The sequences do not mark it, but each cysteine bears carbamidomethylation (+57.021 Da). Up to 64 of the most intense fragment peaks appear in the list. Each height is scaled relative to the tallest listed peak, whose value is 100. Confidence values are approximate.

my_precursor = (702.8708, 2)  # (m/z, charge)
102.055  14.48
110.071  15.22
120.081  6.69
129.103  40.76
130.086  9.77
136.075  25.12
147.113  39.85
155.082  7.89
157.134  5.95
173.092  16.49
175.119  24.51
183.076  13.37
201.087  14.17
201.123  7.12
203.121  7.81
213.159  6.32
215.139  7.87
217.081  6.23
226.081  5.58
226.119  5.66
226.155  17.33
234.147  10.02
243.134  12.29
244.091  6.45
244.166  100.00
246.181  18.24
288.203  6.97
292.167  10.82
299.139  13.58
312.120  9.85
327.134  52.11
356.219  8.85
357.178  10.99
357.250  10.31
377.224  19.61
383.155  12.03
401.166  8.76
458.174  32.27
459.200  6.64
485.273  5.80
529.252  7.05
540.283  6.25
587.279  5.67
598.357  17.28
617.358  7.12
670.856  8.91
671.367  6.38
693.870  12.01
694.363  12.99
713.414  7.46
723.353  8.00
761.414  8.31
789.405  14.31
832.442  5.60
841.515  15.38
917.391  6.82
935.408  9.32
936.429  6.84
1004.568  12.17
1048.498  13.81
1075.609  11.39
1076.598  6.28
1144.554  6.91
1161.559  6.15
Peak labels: 147.113 y_1+ +K; 244.166 y_2+ +P; 357.250 y_3+ +L; 713.414 y_6+ +NEI; 841.515 y_7+ +K; 1004.568 y_8+ +Y; 1075.609 y_9+ +A; 201.087 b_2+ +EA; 401.166 b_4+ +EA; 935.408 b_8+; 1048.498 b_9+ +I; 1161.559 b_10+ +L; 129.103 y_1-H2O+; 130.086 y_1-NH3+; 226.155 y_2-H2O+; 183.076 b_2-H2O+; 312.120 b_3-H2O+; 383.155 b_4-H2O+; 917.391 b_8-H2O+; 459.200 b_8-H2O++; 1144.554 b_10-NH3+; 102.055 a_1+; 173.092 a_2+; 693.870 precursor-H2O++; 694.363 precursor-NH3++; 215.139 int. EI-CO; 226.081 int. NE-H2O; 243.134 int. EI; 244.091 int. NE; 292.167 int. YK; 356.219 int. EIL; 357.178 int. NEI; 485.273 int. KNEI; 136.075 imm. Y
Likeliest peptide: EAEAYKNEILPK, almost certain, 99%
Modified residues: none | Share of listed intensity explained: 60% | Bonds covered: 9 of 11 | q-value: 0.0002 | Protein match: Protein HflK (hflK, Q9KV09) | Protein positions: 257-268 | Organism: Vibrio cholerae | Measured neutral mass: 1403.727 Da | Order not fixed by the main ion series: E1-A2, N7-E8

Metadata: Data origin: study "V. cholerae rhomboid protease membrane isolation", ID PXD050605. The sample was prepared from Vibrio cholerae O1 biovar El Tor str. N16961. Conditions of this sample: strain: N16961; material: membrane fraction; fraction: gel band 10. Proteins were subjected to digestion with trypsin. Mass spectrometer used: Orbitrap Fusion Lumos.